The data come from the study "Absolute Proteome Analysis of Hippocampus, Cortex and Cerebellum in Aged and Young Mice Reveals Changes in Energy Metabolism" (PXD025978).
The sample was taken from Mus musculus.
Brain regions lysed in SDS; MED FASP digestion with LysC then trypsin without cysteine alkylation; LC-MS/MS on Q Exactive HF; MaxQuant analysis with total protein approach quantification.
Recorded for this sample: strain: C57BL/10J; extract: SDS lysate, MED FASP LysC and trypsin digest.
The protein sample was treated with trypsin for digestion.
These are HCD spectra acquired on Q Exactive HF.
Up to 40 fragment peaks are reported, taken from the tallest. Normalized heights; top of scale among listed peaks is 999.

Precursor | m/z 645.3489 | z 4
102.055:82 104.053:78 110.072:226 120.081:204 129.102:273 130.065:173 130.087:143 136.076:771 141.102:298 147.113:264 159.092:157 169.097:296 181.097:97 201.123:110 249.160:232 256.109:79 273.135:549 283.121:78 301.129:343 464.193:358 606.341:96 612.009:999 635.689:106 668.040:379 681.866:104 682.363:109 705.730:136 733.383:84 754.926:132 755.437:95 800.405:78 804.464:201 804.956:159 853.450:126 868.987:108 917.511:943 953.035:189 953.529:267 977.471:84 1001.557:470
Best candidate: NWYLPAPEVSPRNPAHFRLVSK
Assignment confidence: fairly confident, 90%
Formula: C120H180N34O30 | Theoretical neutral mass: 2577.3605 Da | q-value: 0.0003 | Protein: Endoplasmic reticulum metallopeptidase 1 (Ermp1, Q3UVK0) | Protein's organism: Mus musculus | Precursor neutral mass: 2577.366 Da
What each peak is:
102.055 82 imm. E
104.053 78 ?
110.072 226 imm. H
120.081 204 imm. F
129.102 273 y1-H2O
130.065 173 ?
130.087 143 y1-NH3
136.076 771 imm. Y
141.102 298 int PA-CO
147.113 264 y1
159.092 157 imm. W
169.097 296 int PA
181.097 97 ?
201.123 110 ?
249.160 232 ?
256.109 79 ?
273.135 549 a2
283.121 78 b2-H2O
301.129 343 b2
464.193 358 b3
606.341 96 ?
612.009 999 y16+++
635.689 106 y17+++
668.040 379 y18+++
681.866 104 ?
682.363 109 ?
705.730 136 y19+++
733.383 84 ?
754.926 132 y13++
755.437 95 ?
800.405 78 ?
804.464 201 y14++
804.956 159 ?
853.450 126 ?
868.987 108 y15++
917.511 943 y16++
953.035 189 y17++
953.529 267 y17++ 13C
977.471 84 ?
1001.557 470 y18++